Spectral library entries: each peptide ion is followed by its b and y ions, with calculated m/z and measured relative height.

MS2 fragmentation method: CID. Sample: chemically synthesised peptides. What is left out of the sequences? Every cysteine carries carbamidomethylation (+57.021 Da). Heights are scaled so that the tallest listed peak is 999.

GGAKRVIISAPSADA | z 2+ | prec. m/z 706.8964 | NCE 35
276.119 10 y3
363.151 10 y4
441.780 50 b9++
460.204 669 y5
470.283 40 b5
477.298 30 b10++
525.825 70 b11++
531.241 110 y6
569.352 80 b6
604.859 200 b13++
614.356 20 y12++
618.273 110 y7
649.875 30 y13++
662.373 999 b14++
678.386 20 y14++
682.436 200 b7
731.357 60 y8
795.520 470 b8
882.552 100 b9
953.589 849 b10
1099.611 30 y11

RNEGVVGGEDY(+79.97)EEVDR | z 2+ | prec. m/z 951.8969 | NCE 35
271.151 40 b2
290.146 30 y2
389.214 130 y3
400.194 210 b3
457.215 90 b4
518.257 150 y4
556.284 240 b5
628.751 80 b11++
647.299 50 y5
655.352 480 b6
674.259 20 y11++
693.272 30 b12++
712.374 160 b7
757.793 30 b13++
769.395 80 b8
816.825 10 y14++
864.841 20 b15++
873.846 50 y15++
890.329 869 y6
898.438 260 b9
1005.356 220 y7
1013.465 999 b10
1134.399 10 y8
1191.420 200 y9
1248.442 609 y10
1256.494 50 b11
1347.510 300 y11
1385.537 170 b12
1446.578 40 y12
1503.600 350 y13
1514.579 180 b13
1613.648 110 b14
1632.642 90 y14
1728.675 370 b15
1746.685 70 y15

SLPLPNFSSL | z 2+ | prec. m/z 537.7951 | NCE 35
201.123 40 b2
219.134 30 y2
298.176 100 b3
306.166 60 y3
411.260 450 b4
453.234 70 y4
508.313 60 b5
567.277 40 y5
622.356 40 b6
664.330 999 y6
769.424 130 b7
777.414 10 y7
856.456 60 b8
874.467 90 y8
943.488 60 b9

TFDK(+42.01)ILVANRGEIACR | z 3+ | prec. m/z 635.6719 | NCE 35
249.123 60 b2
364.150 20 b3
380.716 20 b6++
406.187 30 y3
431.222 40 y7++
488.243 110 y8++
519.271 40 y4
523.762 310 y9++
534.256 80 b4
573.296 420 y10++
600.840 60 b10++
629.351 30 b11++
629.838 549 y11++
647.340 60 b5
648.313 20 y5
686.380 330 y12++
693.872 40 b12++
705.335 50 y6
750.414 30 b13++
760.424 70 b6
771.433 180 y13++
785.933 20 b14++
828.946 999 y14++
859.492 70 b7
902.480 20 y15++
930.529 20 b8

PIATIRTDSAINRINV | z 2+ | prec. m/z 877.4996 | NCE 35
282.181 10 b3
383.229 20 b4
478.264 40 b9++
496.313 20 b5
501.314 30 y4
513.783 10 b10++
551.796 10 y10++
570.325 20 b11++
615.357 60 y5
627.346 30 b12++
629.847 20 y11++
652.414 90 b6
686.389 20 y12++
705.397 270 b13++
728.441 60 y6
736.913 50 y13++
753.462 90 b7
761.939 120 b14++
772.431 60 y14++
799.478 60 y7
818.960 270 b15++
828.973 120 y15++
868.489 999 b8
886.510 839 y8
955.521 50 b9
1001.537 60 y9
1026.558 80 b10
1102.585 130 y10
1139.642 130 b11
1253.685 40 b12

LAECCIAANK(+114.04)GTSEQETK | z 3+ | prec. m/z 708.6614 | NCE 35
248.160 40 y2
314.171 50 b3
361.172 20 y6++
377.203 20 y3
411.696 20 y7++
474.202 40 b4
505.262 70 y4
561.275 170 y9++
618.297 170 y10++
623.289 80 b10++
634.232 130 b5
651.800 40 b11++
653.815 400 y11++
689.334 330 y12++
721.336 160 y6
745.840 160 b13++
747.316 140 b6
810.361 10 b14++
818.354 160 b7
822.384 120 y7
825.891 210 y14++
874.391 20 b15++
879.405 420 y8
889.391 100 b8
905.907 280 y15++
938.912 60 b16++
970.428 999 y16++
989.436 30 b17++
1003.434 40 b9
1005.946 150 y17++
1121.543 20 y9
1235.586 10 y10
1306.623 20 y11

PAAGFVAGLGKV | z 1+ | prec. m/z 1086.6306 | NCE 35
416.287 60 y4
444.224 100 b5
473.308 90 y5
543.293 190 b6
544.345 190 y6
614.330 190 b7
643.414 140 y7
671.351 250 b8
784.435 480 b9
790.482 30 y8
841.457 200 b10
847.504 120 y9
918.541 220 y10
969.552 999 b11
989.578 60 y11

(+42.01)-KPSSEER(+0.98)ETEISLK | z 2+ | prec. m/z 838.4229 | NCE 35
268.166 10 b2
347.229 120 y3
355.198 20 b3
442.230 10 b4
460.313 70 y4
571.272 30 b5
589.356 50 y5
608.770 80 b10++
665.312 20 b11++
690.403 40 y6
700.315 50 b6
704.844 10 y12++
753.370 999 y13++
765.370 20 b13++
819.446 310 y7
976.531 50 y8
986.443 20 b8
1087.490 20 b9
1105.573 60 y9
1216.533 40 b10
1234.616 20 y10
1321.648 20 y11
1329.617 30 b11
1408.680 20 y12
1416.649 30 b12
1505.733 50 y13
1529.733 30 b13

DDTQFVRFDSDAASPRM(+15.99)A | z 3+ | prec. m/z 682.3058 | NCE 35
289.142 20 y5++
324.660 20 y6++
332.109 20 b3
360.179 10 y7++
393.191 20 y3
417.692 10 y8++
431.706 20 b7++
460.167 30 b4
461.208 30 y9++
490.244 629 y4
518.722 30 y10++
562.754 80 b9++
577.276 899 y5
592.256 40 y11++
606.270 140 b10++
607.236 100 b5
648.313 649 y6
663.784 110 b11++
670.307 330 y12++
699.302 360 b12++
706.304 110 b6
719.350 260 y7
734.821 999 b13++
778.337 799 b14++
793.375 190 y14++
826.863 30 b15++
834.377 70 y8
857.404 100 y15++
862.405 220 b7
904.914 60 b16++
907.928 50 y16++
921.409 50 y9
965.442 80 y17++
978.431 20 b17++
1009.474 30 b8
1124.501 50 b9
1211.533 20 b10
1326.560 30 b11
1397.597 10 b12

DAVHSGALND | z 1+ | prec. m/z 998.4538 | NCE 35
423.199 270 b4
489.230 20 y5
510.231 260 b5
567.252 110 b6
576.262 90 y6
638.289 819 b7
713.321 789 y7
751.373 989 b8
812.390 170 y8
865.416 999 b9
883.427 420 y9

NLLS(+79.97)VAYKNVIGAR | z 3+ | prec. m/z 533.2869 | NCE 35
175.119 20 y1
208.634 20 y4++
228.134 230 b2
246.156 20 y2
303.178 270 y3
315.190 20 y6++
341.218 90 b3
379.238 80 y7++
416.262 889 y4
460.769 60 y8++
485.244 90 b8++
496.288 230 y9++
508.217 90 b4
515.330 579 y5
542.265 190 b9++
545.822 50 y10++
591.800 809 b10++
607.285 40 b5
629.373 370 y6
648.342 110 b11++
676.852 20 b12++
678.322 140 b6
685.863 999 y12++
742.405 30 y13++
841.386 20 b7
969.481 40 b8
1083.523 50 b9
1182.592 20 b10